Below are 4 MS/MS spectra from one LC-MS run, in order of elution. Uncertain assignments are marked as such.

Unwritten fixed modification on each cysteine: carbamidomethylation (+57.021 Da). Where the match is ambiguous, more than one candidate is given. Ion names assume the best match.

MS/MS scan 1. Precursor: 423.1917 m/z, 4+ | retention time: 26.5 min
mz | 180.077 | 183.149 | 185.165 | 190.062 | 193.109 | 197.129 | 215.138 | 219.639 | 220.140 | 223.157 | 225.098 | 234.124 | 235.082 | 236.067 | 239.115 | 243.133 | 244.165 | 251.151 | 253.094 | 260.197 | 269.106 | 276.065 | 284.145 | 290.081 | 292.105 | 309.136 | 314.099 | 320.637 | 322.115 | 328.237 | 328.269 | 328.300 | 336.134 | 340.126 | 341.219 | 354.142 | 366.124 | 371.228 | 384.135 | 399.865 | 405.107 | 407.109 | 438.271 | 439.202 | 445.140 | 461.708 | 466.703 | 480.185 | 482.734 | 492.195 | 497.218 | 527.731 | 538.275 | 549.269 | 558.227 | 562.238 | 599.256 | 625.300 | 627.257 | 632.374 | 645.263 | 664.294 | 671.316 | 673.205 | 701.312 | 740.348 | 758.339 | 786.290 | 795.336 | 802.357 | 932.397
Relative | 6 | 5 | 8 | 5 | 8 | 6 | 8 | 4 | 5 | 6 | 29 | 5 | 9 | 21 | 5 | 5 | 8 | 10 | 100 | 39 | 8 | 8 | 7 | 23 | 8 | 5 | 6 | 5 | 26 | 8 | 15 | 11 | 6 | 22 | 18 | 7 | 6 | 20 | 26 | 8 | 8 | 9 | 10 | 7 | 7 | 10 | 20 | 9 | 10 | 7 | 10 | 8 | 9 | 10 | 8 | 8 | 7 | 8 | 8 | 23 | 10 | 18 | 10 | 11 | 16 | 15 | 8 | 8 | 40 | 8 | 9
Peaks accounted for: 260.197 [y2], 322.115 [b3-H2O], 340.126 [b3], 354.142 [int. N[Deamidated]HT], 371.228 [y3-H2O], 384.135 [int. HMD], 405.107 [int. DCE], 407.109 [int. MDC], 439.202 [b8-H2O^2], 466.703 [y7^2], 480.185 [b5-H2O], 497.218 [int. LHMD], 549.269 [y4], 562.238 [b10-H2O^2], 627.257 [b6-H2O], 645.263 [b6], 664.294 [y5], 740.348 [b7-H2O], 758.339 [b7], 795.336 [y6], 932.397 [y7]
Best match: SN[Deamidated]HTGFLHMDCEIK
Certainty: 95%
Other contenders: none close
Share of listed intensity explained: 37%; Organism: Homo sapiens

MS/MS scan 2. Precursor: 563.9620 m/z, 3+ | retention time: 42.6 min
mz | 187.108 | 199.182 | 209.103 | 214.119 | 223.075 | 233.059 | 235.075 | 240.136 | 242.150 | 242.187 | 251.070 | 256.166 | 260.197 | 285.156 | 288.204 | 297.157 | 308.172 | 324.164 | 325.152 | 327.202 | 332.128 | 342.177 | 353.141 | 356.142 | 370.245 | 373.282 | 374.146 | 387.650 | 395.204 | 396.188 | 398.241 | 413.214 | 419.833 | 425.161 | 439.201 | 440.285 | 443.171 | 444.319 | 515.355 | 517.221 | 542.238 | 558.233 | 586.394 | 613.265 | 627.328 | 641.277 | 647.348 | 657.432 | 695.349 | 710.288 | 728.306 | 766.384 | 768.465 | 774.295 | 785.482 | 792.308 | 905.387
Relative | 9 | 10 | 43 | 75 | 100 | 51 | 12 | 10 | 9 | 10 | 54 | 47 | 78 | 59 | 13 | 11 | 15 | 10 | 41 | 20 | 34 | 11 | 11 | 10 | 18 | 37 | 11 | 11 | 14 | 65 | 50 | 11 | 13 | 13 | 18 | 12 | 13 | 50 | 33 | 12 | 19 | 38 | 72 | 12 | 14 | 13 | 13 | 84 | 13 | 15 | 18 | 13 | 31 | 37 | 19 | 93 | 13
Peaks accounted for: 187.108 [int. SV], 209.103 [int. AH], 214.119 [int. AAA], 223.075 [a2], 233.059 [b2-H2O], 235.075 [int. M[Oxidation]S], 242.150 [int. LQ], 242.187 [y2-H2O], 251.070 [b2], 256.166 [int. AAL], 260.197 [y2], 285.156 [int. AAAA], 308.172 [int. VAH], 327.202 [int. AAAL], 332.128 [b3-H2O], 342.177 [int. QAAA], 353.141 [b6^2], 373.282 [y3], 387.650 [b7-H2O^2], 395.204 [int. SVAH], 443.171 [int. AHM[Oxidation]S], 444.319 [y4], 515.355 [y5], 517.221 [b9^2], 558.233 [b5], 586.394 [y6], 641.277 [b6-CH4SO], 657.432 [y7], 728.306 [b7-CH4SO], 768.465 [y8-NH3], 774.295 [b7-H2O], 785.482 [y8], 792.308 [b7], 905.387 [b8]
Best match: M[Dioxidation]SVAHM[Oxidation]SLQAAAALLK
Certainty: 90%
Other contenders: none close
Share of listed intensity explained: 75%; Organism: Homo sapiens

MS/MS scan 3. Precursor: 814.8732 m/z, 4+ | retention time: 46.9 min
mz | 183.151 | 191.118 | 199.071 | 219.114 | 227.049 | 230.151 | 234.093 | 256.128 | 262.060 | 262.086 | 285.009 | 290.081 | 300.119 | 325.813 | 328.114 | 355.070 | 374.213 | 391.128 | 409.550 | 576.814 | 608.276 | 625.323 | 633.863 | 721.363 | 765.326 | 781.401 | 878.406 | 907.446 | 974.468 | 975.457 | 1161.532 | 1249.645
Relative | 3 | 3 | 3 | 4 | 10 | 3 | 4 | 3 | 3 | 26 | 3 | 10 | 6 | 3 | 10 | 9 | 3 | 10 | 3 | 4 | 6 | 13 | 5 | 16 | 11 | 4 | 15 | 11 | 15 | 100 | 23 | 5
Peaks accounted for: 230.151 [int. TK], 234.093 [a2], 256.128 [int. PAS], 262.086 [b2], 290.081 [int. CE], 328.114 [int. PDD], 391.128 [b3], 765.326 [y6], 878.406 [y7], 975.457 [y8], 1161.532 [y9]
Best match: TCEEPASSGAHIWPDDITKWPICTEQ[Deamidated]AR
Certainty: 45%
Other contenders: something unlisted (confidence 55%)

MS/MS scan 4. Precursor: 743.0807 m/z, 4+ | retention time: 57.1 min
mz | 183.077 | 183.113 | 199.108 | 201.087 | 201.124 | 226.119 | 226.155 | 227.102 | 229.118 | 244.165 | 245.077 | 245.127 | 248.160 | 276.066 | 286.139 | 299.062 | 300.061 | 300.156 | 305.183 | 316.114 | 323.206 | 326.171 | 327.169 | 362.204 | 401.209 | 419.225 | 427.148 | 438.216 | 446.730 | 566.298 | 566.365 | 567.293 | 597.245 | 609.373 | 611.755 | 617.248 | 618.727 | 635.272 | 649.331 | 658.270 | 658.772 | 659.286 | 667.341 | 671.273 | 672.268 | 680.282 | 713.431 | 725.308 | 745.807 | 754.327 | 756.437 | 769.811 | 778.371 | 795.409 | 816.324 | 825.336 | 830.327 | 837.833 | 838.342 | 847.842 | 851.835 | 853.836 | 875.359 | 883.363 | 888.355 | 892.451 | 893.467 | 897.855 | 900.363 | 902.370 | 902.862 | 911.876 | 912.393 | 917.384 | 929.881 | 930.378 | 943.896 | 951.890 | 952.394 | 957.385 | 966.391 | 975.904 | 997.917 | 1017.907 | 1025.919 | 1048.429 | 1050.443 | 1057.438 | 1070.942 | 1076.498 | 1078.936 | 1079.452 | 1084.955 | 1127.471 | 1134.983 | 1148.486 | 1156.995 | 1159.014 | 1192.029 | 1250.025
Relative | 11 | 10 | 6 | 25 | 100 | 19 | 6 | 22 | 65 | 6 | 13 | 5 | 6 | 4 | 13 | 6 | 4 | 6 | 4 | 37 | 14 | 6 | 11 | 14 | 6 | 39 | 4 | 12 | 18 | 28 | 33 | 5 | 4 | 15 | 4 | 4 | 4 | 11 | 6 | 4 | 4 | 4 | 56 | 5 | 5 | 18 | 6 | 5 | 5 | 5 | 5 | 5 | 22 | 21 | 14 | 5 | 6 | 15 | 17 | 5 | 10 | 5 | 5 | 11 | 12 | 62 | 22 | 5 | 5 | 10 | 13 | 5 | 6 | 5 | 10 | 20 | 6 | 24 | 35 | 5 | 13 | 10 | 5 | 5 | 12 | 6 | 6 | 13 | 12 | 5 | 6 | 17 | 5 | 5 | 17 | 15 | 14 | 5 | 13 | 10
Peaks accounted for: no ion series assigned
Best match: no reliable match

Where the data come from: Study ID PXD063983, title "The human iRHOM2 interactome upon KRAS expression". The specimen is from Homo sapiens. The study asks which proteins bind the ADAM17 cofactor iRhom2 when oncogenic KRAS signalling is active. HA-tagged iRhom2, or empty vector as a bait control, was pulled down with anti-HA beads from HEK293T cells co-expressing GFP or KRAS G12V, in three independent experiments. Experimental condition: material: cells (anti-HA immunoprecipitate); genotype: HA-iRhom2 wild type; treatment: KRAS G12V expression; medium: DMEM high glucose with 10% FBS; extract: anti-HA pull-down, on-bead tryptic digest. The protease used was trypsin. Spectra were recorded on Q Exactive using HCD fragmentation.